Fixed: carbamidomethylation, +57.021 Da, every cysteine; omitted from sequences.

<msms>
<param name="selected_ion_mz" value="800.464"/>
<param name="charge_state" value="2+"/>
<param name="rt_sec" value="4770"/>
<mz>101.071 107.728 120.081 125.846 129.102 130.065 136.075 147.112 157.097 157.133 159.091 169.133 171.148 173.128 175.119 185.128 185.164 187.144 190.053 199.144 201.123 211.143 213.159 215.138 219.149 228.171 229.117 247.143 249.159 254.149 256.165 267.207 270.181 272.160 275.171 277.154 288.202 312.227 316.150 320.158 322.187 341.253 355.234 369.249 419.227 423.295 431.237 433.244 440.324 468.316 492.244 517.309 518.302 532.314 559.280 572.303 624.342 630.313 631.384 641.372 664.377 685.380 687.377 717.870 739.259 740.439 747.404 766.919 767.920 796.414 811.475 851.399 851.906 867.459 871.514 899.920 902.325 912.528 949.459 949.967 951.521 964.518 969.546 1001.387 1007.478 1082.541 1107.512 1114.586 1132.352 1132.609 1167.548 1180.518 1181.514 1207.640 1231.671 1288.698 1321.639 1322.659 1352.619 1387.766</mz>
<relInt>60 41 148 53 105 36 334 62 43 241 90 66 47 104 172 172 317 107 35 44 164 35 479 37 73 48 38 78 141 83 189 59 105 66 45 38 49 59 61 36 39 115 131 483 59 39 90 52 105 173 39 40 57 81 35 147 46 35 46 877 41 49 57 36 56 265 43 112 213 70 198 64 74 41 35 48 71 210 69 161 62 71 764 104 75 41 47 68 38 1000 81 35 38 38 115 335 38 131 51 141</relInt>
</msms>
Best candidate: IVVGVYGTAVPIGAQR, 99%
Chemical formula: C73H122N20O20 | Share of listed intensity explained: 60% | Cleavages seen: 11 of 15 | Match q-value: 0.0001 | Protein match: PPIase cyclophilin-type domain-containing protein (Mp_6g17300, A0AAF6BSZ6) | Position in protein: 116-131
Identified fragments:
ion	m/z
y1	175.119
y4	431.237
y6	641.372
y7	740.439
y8	811.475
y9	912.528
y10	969.546
y11	1132.609
y12	1231.671
y13	1288.698
y14	1387.766
b2	213.159
b3	312.227
b4	369.249
b5	468.316
b6	631.384
y6-NH3	624.342
y14-H2O(2+)	685.380
a2	185.164
a4	341.253
a5	440.324
internal VG-CO	129.102
internal VG	157.097
internal VV-CO	171.148
internal VV	199.144
internal PI	211.143
internal TAV-H2O	254.149
internal VVG	256.165
internal TAV	272.160
internal GVY	320.158
internal VVGV	355.234
internal VGVY	419.227
imm Q	101.071
imm Y	136.075

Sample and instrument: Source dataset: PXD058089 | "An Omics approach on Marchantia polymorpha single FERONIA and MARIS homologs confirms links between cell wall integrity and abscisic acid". The sample comes from Marchantia polymorpha. Sample conditions: run type: fraction series; material: thallus with rhizoids; pooled conditions: Tak-1, Tak-2, Mpfer-1, Mpmri-1; extract: strong cation exchange fractionation; fraction: SCX fraction 6. The proteins underwent trypsin digestion. Run on Q Exactive Plus, fragmented with HCD.